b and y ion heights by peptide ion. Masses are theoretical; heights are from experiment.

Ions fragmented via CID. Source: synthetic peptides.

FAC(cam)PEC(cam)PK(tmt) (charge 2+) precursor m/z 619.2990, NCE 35
219.113 1 b2+
376.276 8 y1+
379.143 39 b3+
430.231 19 y5++
473.328 34 y2+
510.246 100 y6++
545.765 3 y7++
605.239 8 b5+
633.359 9 y3+
762.402 2 y4+
765.269 18 b6+
859.455 85 y5+
862.322 1 b7+
1019.485 2 y6+

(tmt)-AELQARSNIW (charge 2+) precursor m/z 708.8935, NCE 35
205.097 1 y1+
301.207 14 b1+
318.181 2 y2+
430.250 36 b2+
449.769 22 b6++
493.285 7 b7++
519.256 1 y4+
543.334 20 b3+
550.307 100 b8++
606.849 87 b9++
671.393 42 b4+
675.357 9 y5+
742.430 21 b5+
746.394 13 y6+
874.453 20 y7+
898.531 4 b6+
985.563 1 b7+
987.537 46 y8+
1099.606 9 b8+
1116.580 24 y9+
1212.690 6 b9+

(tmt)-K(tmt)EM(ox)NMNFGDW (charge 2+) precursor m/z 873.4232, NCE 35
524.214 1 y4+
554.798 2 b5++
587.428 4 b1+
611.820 14 b6++
638.257 2 y5+
685.354 18 b7++
713.865 10 b8++
716.471 7 b2+
769.297 1 y6+
771.378 100 b9++
863.506 2 b3+
977.549 2 b4+
1108.589 4 b5+
1159.418 1 y9+
1222.632 2 b6+

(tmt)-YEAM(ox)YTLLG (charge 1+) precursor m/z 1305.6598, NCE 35
393.234 1 b1+
522.276 5 b2+
593.313 7 b3+
740.349 8 b4+
903.412 14 b5+
1004.460 23 b6+
1117.544 55 b7+
1230.628 100 b8+

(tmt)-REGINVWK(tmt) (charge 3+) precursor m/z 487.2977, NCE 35
193.639 2 b1++
258.161 5 b2++
281.681 3 y2++
286.671 7 b3++
331.215 2 y3++
343.213 4 b4++
376.276 58 y1+
386.271 13 b1+
388.237 2 y4++
400.235 49 b5++
444.779 4 y5++
449.769 27 b6++
473.290 5 y6++
515.314 2 b2+
542.809 14 b7++
562.355 100 y2+
572.335 4 b3+
661.423 21 y3+
685.419 4 b4+
775.466 6 y4+
799.462 8 b5+
898.531 6 b6+
945.572 3 y6+
1074.615 1 y7+
1084.610 1 b7+

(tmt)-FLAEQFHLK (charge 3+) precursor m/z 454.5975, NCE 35
130.602 11 y2++
147.113 6 y1+
260.197 22 y2+
272.666 11 y4++
336.695 11 y5++
377.239 50 b1+
397.256 28 y3+
401.216 17 y6++
436.735 33 y7++
490.323 100 b2+
493.277 11 y8++
544.324 89 y4+
551.798 67 b7++
561.360 100 b3+
608.340 50 b8++
672.383 50 y5+
690.402 39 b4+
801.425 11 y6+
818.461 11 b5+
965.529 6 b6+

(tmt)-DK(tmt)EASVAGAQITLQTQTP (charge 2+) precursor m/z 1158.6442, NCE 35
345.177 2 y3+
574.283 1 y5+
708.398 7 b10++
764.940 10 b11++
788.415 1 y7+
815.464 9 b12++
831.498 5 b3+
872.006 10 b13++
901.499 1 y8+
902.535 5 b4+
936.036 30 b14++
986.549 31 y17++
989.567 3 b5+
1029.557 2 y9+
1050.589 78 b16++
1088.635 14 b6+
1100.595 2 y10+
1101.113 100 b17++
1159.672 1 b7+
1216.694 3 b8+
1287.731 8 b9+
1415.789 11 b10+
1485.791 1 y15+
1528.874 24 b11+
1629.921 8 b12+
1743.005 16 b13+
1871.064 7 b14+
1972.091 6 y17+

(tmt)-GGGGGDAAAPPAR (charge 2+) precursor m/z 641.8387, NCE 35
246.156 1 y2+
287.192 3 b1+
343.209 2 y3+
344.213 2 b2+
401.235 2 b3+
440.262 30 y4+
458.256 2 b4+
498.746 1 y12++
511.299 7 y5+
515.278 3 b5+
582.336 5 y6+
630.304 95 b6+
653.373 100 y7+
701.342 10 b7+
768.400 2 y8+
772.379 28 b8+
825.421 3 y9+
843.416 68 b9+
882.443 3 y10+
939.464 3 y11+
940.469 5 b10+
996.486 5 y12+
1108.558 7 b12+

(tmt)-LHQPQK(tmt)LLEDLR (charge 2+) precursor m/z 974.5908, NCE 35
288.203 22 y2+
343.254 8 b1+
403.230 4 y3+
480.313 11 b2+
532.273 2 y4+
595.874 1 b6++
608.372 31 b3+
645.357 4 y5+
652.416 1 b7++
670.909 2 y9++
708.958 2 b8++
734.938 6 y10++
758.441 6 y6+
773.479 3 b9++
803.467 24 y11++
830.993 13 b10++
833.483 4 b5+
887.535 6 b11++
1115.699 3 y7+
1190.741 5 b6+
1303.825 5 b7+
1340.810 47 y9+
1416.909 4 b8+
1468.869 10 y10+
1545.952 11 b9+
1605.927 14 y11+
1660.979 100 b10+
1774.063 7 b11+

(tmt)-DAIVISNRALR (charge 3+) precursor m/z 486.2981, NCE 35
175.119 19 y1+
258.174 1 y4++
288.203 3 y2+
315.196 4 y5++
345.197 15 b1+
358.712 2 y6++
359.240 16 y3+
415.254 6 y7++
416.234 17 b2+
464.788 5 y8++
515.341 1 y4+
521.330 6 y9++
529.318 58 b3+
549.827 27 b8++
556.849 58 y10++
585.346 43 b9++
628.387 100 b4+
629.384 24 y5+
641.888 100 b10++
716.416 4 y6+
741.471 12 b5+
828.503 2 b6+
829.500 2 y7+
1169.684 1 b9+